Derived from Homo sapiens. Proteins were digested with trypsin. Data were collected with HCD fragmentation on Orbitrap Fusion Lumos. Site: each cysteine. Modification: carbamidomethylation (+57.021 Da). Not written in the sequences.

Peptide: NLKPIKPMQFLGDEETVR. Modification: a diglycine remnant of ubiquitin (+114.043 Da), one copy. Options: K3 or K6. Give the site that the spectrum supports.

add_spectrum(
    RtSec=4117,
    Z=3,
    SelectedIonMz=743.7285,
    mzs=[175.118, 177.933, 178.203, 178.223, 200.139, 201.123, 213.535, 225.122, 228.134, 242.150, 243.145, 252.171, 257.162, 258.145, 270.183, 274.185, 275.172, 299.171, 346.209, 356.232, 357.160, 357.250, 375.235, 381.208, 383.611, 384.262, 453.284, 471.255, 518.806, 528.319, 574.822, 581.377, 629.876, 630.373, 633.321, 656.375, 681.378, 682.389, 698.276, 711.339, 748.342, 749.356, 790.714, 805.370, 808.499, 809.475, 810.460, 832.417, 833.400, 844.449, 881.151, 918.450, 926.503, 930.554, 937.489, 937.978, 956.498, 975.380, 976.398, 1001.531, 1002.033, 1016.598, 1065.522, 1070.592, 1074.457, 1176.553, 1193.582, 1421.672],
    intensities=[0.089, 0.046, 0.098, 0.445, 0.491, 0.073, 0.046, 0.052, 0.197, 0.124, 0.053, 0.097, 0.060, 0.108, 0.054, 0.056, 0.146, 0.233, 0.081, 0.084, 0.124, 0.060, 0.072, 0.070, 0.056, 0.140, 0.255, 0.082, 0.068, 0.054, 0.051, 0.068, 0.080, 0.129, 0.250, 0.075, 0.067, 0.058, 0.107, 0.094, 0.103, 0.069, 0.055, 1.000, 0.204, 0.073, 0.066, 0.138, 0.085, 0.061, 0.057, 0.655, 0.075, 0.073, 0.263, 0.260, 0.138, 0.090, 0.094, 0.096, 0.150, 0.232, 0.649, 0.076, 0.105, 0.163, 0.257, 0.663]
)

Looking at b3+ at 356.232, y13++ at 832.417 and y15++ at 937.489, the match is with K6, not with K3. The site is K6: NLKPIK(gg)PMQFLGDEETVR.

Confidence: 0.99
Ion assignments: 175.118 y1+, 200.139 a2+, 201.123 internal-TV, 228.134 b2+, 257.162 y2-NH3+, 274.185 y2+, 275.172 b5-NH3++, 356.232 b3+, 357.160 internal-PMQ, 375.235 y3+, 453.284 b4+, 518.806 b8++, 581.377 internal-KPIK(gg), 633.321 y5+, 656.375 b10++, 681.378 internal-PIK(gg)PM, 711.339 y12++, 748.342 y6+, 805.370 y7+, 808.499 b6+, 832.417 y13++, 918.450 y8+, 937.489 y15++, 1001.531 y16++, 1002.033 y16++ 13C, 1065.522 y9+, 1176.553 y10-NH3+, 1193.582 y10+, 1421.672 y12+